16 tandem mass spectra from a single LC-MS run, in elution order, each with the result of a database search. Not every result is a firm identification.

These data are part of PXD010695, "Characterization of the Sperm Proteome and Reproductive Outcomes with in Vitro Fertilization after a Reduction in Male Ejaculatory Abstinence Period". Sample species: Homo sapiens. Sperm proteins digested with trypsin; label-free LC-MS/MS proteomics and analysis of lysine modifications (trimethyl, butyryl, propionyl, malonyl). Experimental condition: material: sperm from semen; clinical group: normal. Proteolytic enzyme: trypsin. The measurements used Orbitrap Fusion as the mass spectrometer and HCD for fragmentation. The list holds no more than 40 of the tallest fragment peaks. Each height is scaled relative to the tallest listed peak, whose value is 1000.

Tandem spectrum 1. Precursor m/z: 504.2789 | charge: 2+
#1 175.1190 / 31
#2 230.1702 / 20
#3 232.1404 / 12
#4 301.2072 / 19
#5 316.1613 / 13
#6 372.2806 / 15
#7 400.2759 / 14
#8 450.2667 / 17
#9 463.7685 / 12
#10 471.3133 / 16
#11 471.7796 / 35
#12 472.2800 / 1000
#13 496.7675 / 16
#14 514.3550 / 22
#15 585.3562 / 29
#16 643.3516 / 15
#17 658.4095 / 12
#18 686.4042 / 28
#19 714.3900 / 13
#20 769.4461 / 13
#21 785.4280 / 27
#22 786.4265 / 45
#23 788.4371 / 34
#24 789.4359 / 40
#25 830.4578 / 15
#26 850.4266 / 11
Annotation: y1 +R = 175.1190, b1 +(tmt)-A = 301.2072, b2 +V = 400.2759, b3 +A = 471.3133, b4 +N = 585.3562, b5 +T = 686.4042, y6-CH4SO = 643.3516, b6-CH4SO = 769.4461, a2 = 372.2806, a5 = 658.4095, p-CH4SO++ = 472.2800, cleaved tag = 230.1702
Best match: (tmt)-AVANTM(ox)R [probable, 90%]
Calculated monoisotopic mass: 1006.5433 Da
Neutral mass: 1006.543 Da

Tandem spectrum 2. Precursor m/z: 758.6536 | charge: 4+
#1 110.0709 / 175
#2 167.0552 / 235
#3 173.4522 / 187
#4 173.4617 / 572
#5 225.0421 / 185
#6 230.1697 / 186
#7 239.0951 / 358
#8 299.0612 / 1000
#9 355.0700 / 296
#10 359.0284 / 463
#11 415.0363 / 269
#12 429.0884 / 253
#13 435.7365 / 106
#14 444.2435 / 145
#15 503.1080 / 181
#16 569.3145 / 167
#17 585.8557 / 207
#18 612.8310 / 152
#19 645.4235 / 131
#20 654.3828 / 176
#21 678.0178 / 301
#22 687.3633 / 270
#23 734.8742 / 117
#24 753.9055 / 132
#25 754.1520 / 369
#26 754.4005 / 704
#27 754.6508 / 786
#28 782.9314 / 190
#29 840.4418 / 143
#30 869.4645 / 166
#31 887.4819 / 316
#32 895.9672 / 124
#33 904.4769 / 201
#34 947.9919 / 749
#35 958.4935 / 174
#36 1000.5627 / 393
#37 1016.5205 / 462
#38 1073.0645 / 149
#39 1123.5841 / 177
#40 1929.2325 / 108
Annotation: y6++ = 585.8557, y7++ +H = 654.3828, y9++ +QE = 782.9314, y10++ +D = 840.4418, y11++ +Q = 904.4769, y12++ +S = 947.9919, y13++ +H = 1016.5205, y13+++ = 678.0178, y14++ +I = 1073.0645, y15++ +T = 1123.5841, b4 = 687.3633, b6 +VT = 887.4819, b7 +I = 1000.5627, b8++ +H = 569.3145, b9++ +S = 612.8310, y11-NH3++ = 895.9672, b6-H2O = 869.4645, p-H2O++++ = 754.1520, p-NH3++++ = 754.4005, imm. H = 110.0709, cleaved tag = 230.1697, p-NH3++++ isotope = 754.6508
Best match: (tmt)-SQNQVTIHSQDQEHGHK(tmt)ENK(tmt) [secure, 99%]
Calculated monoisotopic mass: 3030.5840 Da
Neutral mass: 3030.585 Da

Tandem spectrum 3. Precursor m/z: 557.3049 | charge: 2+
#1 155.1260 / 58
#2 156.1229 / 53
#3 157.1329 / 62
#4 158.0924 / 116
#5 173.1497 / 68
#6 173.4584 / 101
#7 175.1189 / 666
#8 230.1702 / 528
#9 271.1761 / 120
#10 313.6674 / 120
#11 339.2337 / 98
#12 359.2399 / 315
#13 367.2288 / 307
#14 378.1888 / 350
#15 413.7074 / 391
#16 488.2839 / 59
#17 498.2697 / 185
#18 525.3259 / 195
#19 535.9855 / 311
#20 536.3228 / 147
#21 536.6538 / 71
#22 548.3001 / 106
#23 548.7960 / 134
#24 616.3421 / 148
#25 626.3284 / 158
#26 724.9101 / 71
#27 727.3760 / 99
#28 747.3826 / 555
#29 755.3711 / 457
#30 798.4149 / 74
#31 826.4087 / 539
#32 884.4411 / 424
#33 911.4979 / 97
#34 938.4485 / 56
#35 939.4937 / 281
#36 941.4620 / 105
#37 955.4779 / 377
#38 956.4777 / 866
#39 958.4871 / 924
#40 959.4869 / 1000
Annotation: y1 +R = 175.1189, y3 +AL = 359.2399, y4 +E = 488.2839, y5 +Q = 616.3421, y6 +M = 747.3826, b1 +(tmt)-H = 367.2288, b2 +M = 498.2697, b3 +Q = 626.3284, b4 +E = 755.3711, b4++ = 378.1888, b5 +A = 826.4087, b5++ = 413.7074, b6 +L = 939.4937, y1-NH3 = 158.0924, y2-NH3 = 271.1761, a1 = 339.2337, a4 = 727.3760, a5 = 798.4149, a6 = 911.4979, p-H2O++ = 548.3001, p-NH3++ = 548.7960, cleaved tag = 230.1702
Best match: (tmt)-HMQEALR [secure, 99%]
Calculated monoisotopic mass: 1112.5964 Da
Neutral mass: 1112.595 Da

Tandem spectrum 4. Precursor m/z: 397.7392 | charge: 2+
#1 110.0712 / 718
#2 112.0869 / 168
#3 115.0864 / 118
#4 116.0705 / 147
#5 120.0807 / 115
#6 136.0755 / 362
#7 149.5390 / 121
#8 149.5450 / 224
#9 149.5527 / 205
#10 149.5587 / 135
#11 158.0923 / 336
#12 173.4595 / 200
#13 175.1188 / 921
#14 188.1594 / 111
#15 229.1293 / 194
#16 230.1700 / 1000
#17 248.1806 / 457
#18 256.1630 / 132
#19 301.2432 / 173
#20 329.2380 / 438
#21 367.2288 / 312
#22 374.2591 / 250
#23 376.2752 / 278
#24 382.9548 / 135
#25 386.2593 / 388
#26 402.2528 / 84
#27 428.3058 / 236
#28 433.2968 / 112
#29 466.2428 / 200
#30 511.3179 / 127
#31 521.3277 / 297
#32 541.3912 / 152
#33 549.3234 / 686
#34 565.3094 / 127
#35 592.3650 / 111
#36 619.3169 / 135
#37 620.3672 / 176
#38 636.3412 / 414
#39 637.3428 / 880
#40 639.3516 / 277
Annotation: none made
Best match: no confident match
Neutral mass: 793.464 Da

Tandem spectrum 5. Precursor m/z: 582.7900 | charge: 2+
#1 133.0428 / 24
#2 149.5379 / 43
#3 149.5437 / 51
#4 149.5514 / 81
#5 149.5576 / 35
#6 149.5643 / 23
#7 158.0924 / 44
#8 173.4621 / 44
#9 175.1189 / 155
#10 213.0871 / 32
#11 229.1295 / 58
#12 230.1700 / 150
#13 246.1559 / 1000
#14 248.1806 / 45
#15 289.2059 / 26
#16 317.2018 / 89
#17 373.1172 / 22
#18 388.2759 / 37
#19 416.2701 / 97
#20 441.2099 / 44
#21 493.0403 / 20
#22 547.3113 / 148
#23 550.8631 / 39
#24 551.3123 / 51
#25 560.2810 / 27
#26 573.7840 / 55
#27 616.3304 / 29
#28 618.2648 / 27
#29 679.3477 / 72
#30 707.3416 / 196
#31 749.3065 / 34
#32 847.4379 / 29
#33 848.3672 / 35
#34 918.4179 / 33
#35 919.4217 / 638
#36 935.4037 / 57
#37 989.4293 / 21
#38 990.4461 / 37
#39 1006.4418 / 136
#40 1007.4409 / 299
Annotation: none made
Best match: no confident match
Neutral mass: 1163.565 Da

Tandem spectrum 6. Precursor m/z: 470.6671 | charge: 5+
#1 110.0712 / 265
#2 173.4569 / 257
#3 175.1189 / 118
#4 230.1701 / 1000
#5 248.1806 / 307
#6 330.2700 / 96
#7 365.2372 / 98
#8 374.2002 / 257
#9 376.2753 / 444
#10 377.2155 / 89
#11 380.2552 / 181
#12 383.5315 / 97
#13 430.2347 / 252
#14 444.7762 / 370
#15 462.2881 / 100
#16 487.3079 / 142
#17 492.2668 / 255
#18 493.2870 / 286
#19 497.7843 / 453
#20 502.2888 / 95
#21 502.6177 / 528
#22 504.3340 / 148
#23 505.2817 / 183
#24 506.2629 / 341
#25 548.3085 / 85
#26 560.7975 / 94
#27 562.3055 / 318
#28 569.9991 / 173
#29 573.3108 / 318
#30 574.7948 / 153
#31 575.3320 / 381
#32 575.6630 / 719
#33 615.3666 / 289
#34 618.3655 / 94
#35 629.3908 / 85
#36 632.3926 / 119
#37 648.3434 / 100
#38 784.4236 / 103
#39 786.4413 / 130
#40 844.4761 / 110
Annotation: none made
Best match: no peptide assigned
Neutral mass: 2348.299 Da

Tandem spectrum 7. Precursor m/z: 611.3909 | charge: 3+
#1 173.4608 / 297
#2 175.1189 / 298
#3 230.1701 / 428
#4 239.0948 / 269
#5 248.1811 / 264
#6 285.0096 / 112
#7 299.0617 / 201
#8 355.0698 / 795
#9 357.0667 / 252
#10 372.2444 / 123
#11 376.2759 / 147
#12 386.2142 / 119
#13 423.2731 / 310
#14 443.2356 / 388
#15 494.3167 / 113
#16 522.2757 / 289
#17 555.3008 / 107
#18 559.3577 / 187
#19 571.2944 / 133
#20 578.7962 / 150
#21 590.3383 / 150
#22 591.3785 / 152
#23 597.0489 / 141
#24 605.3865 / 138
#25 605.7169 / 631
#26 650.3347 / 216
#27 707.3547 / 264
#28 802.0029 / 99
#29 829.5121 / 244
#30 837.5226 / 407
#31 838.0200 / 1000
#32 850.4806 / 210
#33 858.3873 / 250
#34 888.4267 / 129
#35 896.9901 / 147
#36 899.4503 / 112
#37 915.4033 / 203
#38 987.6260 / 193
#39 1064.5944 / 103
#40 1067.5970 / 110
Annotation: y1 +R = 175.1189, y5++ = 423.2731, b5 = 987.6260, b5++ = 494.3167, p-H2O+++ = 605.3865, p-NH3+++ = 605.7169, cleaved tag = 230.1701
Best match: (tmt)-TLAK(tmt)DEALK(tmt)R [uncertain, 60%]; else anything else [uncertain, 40%]
Neutral mass: 1831.151 Da

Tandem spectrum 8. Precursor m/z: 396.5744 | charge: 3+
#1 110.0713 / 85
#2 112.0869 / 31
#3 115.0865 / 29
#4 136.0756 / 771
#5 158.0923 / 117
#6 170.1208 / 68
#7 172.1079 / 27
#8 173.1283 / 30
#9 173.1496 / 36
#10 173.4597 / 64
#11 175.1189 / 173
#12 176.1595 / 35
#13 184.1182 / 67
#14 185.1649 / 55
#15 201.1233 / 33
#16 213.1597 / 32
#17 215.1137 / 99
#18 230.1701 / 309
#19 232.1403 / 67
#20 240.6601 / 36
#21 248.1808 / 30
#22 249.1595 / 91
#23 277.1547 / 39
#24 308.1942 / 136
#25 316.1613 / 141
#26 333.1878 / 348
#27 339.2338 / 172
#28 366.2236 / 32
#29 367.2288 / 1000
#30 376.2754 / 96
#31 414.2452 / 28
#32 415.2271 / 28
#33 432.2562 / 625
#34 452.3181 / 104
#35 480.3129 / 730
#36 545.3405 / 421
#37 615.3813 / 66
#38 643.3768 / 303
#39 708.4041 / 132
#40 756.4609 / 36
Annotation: y1 +R = 175.1189, y2 +G = 232.1403, y3 +T = 333.1878, y4 +V = 432.2562, y5 +I = 545.3405, y6 +Y = 708.4041, b1 +(tmt)-H = 367.2288, b1++ = 184.1182, b2 +L = 480.3129, b2++ = 240.6601, b3 +Y = 643.3768, b4 +I = 756.4609, y1-NH3 = 158.0923, y2-NH3 = 215.1137, y3-NH3 = 316.1613, y4-H2O = 414.2452, y4-NH3 = 415.2271, a1 = 339.2338, a2 = 452.3181, a3 = 615.3813, int. VT-CO = 173.1283, int. IV-CO = 185.1649, int. VT = 201.1233, int. IV = 213.1597, int. LY-CO = 249.1595, int. LY = 277.1547, imm. H = 110.0713, imm. R-NH3 = 112.0869, imm. Y = 136.0756, cleaved tag = 230.1701
Best match: (tmt)-HLYIVTGR [secure, 99%]
Calculated monoisotopic mass: 1186.7025 Da
Neutral mass: 1186.701 Da

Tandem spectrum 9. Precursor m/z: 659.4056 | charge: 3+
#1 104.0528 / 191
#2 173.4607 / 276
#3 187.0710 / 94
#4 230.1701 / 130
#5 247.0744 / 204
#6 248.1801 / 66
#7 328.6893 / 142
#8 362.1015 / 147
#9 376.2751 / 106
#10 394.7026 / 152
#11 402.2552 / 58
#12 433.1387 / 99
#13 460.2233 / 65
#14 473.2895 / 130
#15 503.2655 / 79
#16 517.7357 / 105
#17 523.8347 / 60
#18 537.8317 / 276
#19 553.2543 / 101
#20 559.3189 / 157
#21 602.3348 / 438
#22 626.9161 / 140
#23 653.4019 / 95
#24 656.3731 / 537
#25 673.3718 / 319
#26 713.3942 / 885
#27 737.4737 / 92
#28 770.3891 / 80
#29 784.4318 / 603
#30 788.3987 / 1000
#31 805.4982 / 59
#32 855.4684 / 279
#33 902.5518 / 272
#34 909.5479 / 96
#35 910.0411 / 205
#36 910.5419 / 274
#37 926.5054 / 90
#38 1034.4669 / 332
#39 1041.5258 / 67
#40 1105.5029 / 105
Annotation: y1 +K(tmt) = 376.2751, y6 = 805.4982, y7 +P = 902.5518, y10++ +K(tmt)LT = 737.4737, b3 +(tmt)-SAD = 503.2655, b6++ +K(tmt)LT = 537.8317, p-H2O+++ = 653.4019, cleaved tag = 230.1701
Best match: (tmt)-SADK(tmt)LTPAGSTIK(tmt) [probable, 90%]
Calculated monoisotopic mass: 1975.1922 Da
Neutral mass: 1975.195 Da

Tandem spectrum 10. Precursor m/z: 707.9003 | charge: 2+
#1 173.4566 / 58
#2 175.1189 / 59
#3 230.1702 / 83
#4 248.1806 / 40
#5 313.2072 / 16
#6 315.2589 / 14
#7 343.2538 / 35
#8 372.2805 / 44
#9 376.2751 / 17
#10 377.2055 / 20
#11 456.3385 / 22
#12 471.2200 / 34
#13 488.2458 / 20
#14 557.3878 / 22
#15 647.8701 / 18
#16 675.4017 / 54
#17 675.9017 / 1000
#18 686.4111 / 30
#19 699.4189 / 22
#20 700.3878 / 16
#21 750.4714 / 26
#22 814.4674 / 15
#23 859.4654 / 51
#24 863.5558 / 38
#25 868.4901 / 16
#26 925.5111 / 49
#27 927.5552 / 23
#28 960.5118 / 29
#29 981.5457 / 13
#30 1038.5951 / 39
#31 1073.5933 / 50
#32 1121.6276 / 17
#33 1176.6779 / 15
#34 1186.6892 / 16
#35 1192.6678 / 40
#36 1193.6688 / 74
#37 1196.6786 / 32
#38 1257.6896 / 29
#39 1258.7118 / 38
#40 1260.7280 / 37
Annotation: y1 +R = 175.1189, y4 +PSE = 488.2458, y8 = 868.4901, y9 +G = 925.5111, y10 +I = 1038.5951, b1 +(tmt)-M(ox) = 377.2055, b6 = 814.4674, b7 +L = 927.5552, y4-NH3 = 471.2200, b6-CH4SO = 750.4714, b7-CH4SO = 863.5558, b10-CH4SO = 1176.6779, p-CH4SO++ = 675.9017, cleaved tag = 230.1702
Best match: (tmt)-M(ox)IGGPILPSER [probable, 90%]
Calculated monoisotopic mass: 1413.7853 Da
Neutral mass: 1413.786 Da

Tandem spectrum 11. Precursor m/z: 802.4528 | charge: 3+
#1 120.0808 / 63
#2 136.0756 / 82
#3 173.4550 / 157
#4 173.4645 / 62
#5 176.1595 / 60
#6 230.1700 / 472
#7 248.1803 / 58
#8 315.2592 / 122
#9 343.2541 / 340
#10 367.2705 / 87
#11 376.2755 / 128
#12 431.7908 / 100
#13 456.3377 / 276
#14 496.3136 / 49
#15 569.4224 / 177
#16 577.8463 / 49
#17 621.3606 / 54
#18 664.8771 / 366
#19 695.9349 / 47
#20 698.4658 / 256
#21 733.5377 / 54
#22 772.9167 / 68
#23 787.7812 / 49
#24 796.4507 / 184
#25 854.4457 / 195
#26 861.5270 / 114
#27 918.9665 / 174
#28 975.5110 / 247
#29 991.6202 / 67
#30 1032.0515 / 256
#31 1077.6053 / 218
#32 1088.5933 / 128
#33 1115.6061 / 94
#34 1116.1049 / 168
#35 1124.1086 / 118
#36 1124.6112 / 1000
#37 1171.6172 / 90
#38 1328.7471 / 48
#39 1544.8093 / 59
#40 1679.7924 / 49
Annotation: y1 +K(tmt) = 376.2755, y2 +K(tmt) = 733.5377, y2++ = 367.2705, y3++ +E = 431.7908, y4 +E = 991.6202, y4++ = 496.3136, y5++ +Y = 577.8463, y6++ +S = 621.3606, y7 +S = 1328.7471, y7++ = 664.8771, y9 +TD = 1544.8093, y9++ = 772.9167, y10++ +Y = 854.4457, y11++ +E = 918.9665, y12++ +L = 975.5110, y13++ +L = 1032.0515, b1 +(tmt)-L = 343.2541, b2 +L = 456.3377, b3 +L = 569.4224, b4 +E = 698.4658, b5 +Y = 861.5270, b7 +TD = 1077.6053, a1 = 315.2592, p-H2O+++ = 796.4507, imm. Y = 136.0756, cleaved tag = 230.1700
Best match: (tmt)-LLLEYTDSSYEEK(tmt)K(tmt) [secure, 99%]
Calculated monoisotopic mass: 2404.3346 Da
Neutral mass: 2404.337 Da

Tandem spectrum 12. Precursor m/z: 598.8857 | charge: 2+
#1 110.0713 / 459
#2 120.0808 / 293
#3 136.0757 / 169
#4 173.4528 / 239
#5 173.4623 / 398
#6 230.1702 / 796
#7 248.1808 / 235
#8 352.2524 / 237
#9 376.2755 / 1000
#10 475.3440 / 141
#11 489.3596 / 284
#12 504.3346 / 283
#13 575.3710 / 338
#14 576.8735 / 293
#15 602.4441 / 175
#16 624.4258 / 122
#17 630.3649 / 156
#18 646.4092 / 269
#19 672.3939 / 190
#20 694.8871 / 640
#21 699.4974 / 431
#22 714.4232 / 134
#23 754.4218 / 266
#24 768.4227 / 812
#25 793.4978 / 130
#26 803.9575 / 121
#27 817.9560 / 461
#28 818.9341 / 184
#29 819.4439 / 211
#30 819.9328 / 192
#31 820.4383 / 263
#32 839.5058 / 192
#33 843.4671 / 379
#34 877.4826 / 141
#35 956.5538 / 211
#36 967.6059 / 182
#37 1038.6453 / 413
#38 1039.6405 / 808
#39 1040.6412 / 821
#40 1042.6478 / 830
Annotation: none made
Best match: unknown
Neutral mass: 1195.757 Da

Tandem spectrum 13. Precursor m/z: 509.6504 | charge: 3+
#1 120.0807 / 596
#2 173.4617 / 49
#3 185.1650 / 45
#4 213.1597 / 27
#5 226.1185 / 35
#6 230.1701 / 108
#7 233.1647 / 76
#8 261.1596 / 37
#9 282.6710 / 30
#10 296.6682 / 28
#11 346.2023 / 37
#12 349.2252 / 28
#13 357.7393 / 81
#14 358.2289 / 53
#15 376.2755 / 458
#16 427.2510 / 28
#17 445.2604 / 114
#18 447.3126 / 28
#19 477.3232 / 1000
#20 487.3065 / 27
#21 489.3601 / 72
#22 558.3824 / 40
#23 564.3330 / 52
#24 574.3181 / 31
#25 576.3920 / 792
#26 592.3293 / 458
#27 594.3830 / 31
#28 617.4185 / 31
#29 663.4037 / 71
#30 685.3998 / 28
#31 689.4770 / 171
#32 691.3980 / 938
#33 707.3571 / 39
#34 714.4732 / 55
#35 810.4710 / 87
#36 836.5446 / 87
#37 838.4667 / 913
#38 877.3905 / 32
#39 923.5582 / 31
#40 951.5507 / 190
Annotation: y1 +K(tmt) = 376.2755, y2 +T = 477.3232, y3 +V = 576.3920, y4 +I = 689.4770, y5 +F = 836.5446, b1 +(tmt)-Q = 358.2289, b2 +S = 445.2604, b3 +F = 592.3293, b4 +V = 691.3980, b5 +F = 838.4667, b6 +I = 951.5507, y3-H2O = 558.3824, b2-H2O = 427.2510, b3-H2O = 574.3181, a3 = 564.3330, a4 = 663.4037, a5 = 810.4710, a6 = 923.5582, int. IV-CO = 185.1650, int. IV = 213.1597, int. FI-CO = 233.1647, int. FI = 261.1596, imm. F = 120.0807, cleaved tag = 230.1701
Best match: (tmt)-QSFVFIVTK(tmt) [secure, 99%]
Calculated monoisotopic mass: 1525.9274 Da
Neutral mass: 1525.929 Da

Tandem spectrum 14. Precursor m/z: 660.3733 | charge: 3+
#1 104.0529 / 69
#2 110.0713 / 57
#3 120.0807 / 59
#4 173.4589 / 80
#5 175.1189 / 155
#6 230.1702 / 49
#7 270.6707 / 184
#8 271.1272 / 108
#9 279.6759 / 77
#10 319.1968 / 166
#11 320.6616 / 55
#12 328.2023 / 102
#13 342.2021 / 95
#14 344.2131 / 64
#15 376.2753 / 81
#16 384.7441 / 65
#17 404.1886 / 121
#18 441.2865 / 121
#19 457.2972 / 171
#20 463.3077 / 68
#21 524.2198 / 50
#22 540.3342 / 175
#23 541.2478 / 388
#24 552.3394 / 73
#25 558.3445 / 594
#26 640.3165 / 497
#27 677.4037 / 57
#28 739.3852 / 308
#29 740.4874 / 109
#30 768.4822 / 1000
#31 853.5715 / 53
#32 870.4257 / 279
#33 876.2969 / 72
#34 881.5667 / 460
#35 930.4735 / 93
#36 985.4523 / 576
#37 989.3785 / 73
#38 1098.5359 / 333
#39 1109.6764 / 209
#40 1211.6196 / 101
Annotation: y1 +R = 175.1189, y3 +ND = 404.1886, y4 +H = 541.2478, y4++ = 271.1272, y5 +V = 640.3165, y5++ = 320.6616, y6 +V = 739.3852, y7 +M = 870.4257, y8 +D = 985.4523, y9 +L = 1098.5359, y10 +L = 1211.6196, b1 +(tmt)-N = 344.2131, b2 +I = 457.2972, b3 +T = 558.3445, b5 +PL = 768.4822, b6 +L = 881.5667, b8 +LD = 1109.6764, y4-NH3 = 524.2198, b3-H2O = 540.3342, a5 = 740.4874, a6 = 853.5715, int. LLD = 342.2021, int. PLLLD = 552.3394, imm. M = 104.0529, imm. H = 110.0713, cleaved tag = 230.1702
Best match: (tmt)-NITPLLLDMVVHNDR [secure, 99%]
Calculated monoisotopic mass: 1978.0873 Da
Neutral mass: 1978.098 Da

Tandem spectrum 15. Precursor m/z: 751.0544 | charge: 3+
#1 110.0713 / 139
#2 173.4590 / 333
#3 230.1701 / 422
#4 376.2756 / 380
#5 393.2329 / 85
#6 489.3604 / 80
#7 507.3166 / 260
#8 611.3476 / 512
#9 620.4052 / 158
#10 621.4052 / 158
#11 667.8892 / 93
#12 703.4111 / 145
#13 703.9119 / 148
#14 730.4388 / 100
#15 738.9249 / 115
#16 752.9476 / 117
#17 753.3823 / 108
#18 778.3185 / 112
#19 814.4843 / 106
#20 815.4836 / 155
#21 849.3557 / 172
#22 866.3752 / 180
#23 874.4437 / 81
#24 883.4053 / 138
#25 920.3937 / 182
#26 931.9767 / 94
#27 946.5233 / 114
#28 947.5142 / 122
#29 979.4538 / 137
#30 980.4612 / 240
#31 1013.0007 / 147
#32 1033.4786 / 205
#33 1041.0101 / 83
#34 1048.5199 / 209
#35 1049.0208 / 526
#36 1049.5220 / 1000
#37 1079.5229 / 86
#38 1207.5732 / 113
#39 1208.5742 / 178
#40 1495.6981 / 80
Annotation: y1 +K(tmt) = 376.2756, y2 +M = 507.3166, y3 +L = 620.4052, y5 +GH = 814.4843, b6 = 866.3752, b7 +L = 979.4538, b9 +VE = 1207.5732, imm. H = 110.0713, cleaved tag = 230.1701
Best match: (tmt)-EGDYDGLVEVMGHLMK(tmt) [probable, 90%]
Calculated monoisotopic mass: 2250.1430 Da
Neutral mass: 2250.141 Da

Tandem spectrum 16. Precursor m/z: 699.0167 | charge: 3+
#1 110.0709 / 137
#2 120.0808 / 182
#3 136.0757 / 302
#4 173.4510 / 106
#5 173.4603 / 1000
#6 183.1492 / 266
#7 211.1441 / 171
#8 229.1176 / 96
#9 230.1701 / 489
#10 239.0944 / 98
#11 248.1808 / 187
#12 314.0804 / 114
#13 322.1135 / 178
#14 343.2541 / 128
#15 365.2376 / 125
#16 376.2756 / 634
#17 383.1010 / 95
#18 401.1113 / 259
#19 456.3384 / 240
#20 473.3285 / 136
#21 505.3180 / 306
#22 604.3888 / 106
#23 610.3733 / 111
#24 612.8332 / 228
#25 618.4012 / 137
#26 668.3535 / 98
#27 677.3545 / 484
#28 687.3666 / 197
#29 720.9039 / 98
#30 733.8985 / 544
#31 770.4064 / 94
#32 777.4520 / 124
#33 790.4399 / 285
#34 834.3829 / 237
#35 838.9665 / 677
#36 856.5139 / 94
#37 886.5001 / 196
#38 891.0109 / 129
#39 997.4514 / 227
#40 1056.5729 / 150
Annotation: none made
Best match: unassigned
Neutral mass: 2094.028 Da